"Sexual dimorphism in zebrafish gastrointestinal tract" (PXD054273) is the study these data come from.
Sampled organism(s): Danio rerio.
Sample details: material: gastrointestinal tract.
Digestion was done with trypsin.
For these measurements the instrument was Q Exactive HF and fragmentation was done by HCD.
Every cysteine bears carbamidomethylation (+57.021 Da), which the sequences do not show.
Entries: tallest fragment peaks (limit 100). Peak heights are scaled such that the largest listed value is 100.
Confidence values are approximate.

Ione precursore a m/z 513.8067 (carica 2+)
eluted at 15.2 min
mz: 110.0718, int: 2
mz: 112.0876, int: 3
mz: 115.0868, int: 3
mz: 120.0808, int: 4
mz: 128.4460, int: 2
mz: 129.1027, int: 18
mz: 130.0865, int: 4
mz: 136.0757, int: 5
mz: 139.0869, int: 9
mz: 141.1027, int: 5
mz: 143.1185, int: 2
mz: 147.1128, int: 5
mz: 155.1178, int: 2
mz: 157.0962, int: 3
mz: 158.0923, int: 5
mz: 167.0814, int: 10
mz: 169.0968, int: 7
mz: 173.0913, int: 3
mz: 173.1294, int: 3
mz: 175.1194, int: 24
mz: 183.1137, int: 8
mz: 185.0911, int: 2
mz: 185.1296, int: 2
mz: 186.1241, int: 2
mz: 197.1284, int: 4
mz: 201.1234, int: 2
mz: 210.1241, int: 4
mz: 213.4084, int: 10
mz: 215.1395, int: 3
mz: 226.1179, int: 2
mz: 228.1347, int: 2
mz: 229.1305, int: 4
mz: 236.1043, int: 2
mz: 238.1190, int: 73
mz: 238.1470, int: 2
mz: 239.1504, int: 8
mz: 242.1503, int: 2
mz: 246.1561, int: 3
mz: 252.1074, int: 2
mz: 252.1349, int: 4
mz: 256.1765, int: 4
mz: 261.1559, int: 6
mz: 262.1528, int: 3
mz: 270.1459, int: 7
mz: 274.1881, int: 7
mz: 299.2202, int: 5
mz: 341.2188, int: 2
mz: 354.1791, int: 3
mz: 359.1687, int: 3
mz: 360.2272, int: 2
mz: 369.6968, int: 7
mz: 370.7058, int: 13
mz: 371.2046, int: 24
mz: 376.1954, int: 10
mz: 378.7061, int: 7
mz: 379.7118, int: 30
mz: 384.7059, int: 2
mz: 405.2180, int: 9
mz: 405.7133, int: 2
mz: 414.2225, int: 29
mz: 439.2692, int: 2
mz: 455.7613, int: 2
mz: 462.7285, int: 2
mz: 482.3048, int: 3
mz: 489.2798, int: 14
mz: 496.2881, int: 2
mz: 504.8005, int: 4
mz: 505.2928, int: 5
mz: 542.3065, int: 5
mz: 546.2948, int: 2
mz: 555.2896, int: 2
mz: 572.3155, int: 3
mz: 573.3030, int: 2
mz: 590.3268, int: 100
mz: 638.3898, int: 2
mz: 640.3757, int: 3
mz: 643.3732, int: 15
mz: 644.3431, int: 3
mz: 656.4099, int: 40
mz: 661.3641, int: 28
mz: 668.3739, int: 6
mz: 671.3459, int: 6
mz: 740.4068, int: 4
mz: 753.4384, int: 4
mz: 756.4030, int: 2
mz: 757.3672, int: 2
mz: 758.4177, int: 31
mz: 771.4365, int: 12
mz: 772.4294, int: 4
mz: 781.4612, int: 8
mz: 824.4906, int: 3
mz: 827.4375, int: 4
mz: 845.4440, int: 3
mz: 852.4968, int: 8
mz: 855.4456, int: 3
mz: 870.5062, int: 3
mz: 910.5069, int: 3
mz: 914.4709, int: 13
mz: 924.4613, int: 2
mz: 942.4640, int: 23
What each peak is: y1 +R (175.1194), y2 +A (246.1561), y6 (656.4099), y7 +D (771.4365), b2 +VR (256.1765), b3 +D (371.2046), b5 +PS (555.2896), b6 +L (668.3739), b7 +L (781.4612), b8 +A (852.4968), y1-NH3 (158.0923), y2-NH3 (229.1305), y8-NH3 (910.5069), y8-NH3(2+) (455.7613), b2-NH3 (239.1504), b3-NH3 (354.1791), b4-NH3(2+) (226.1179), a6 (640.3757), prec-H2O(2+) (504.8005), prec-NH3(2+) (505.2928), imm. R-NH3 (112.0876)
Proposed peptide: VRDPSLLAR (high)
Modifications: none
Elemental formula: C44H79N15O13
Calculated mass: 1025.5982 Da
Precursor error: +0.7 ppm
Cleavages seen: 6 of 8
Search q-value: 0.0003
Protein match: Peroxisomal membrane protein 2 (pxmp2, Q66HU7)
Protein positions: 8-16
Peptide ends: one end was not made by the enzyme
Stretches of unproven order: V1-R2, P4-S5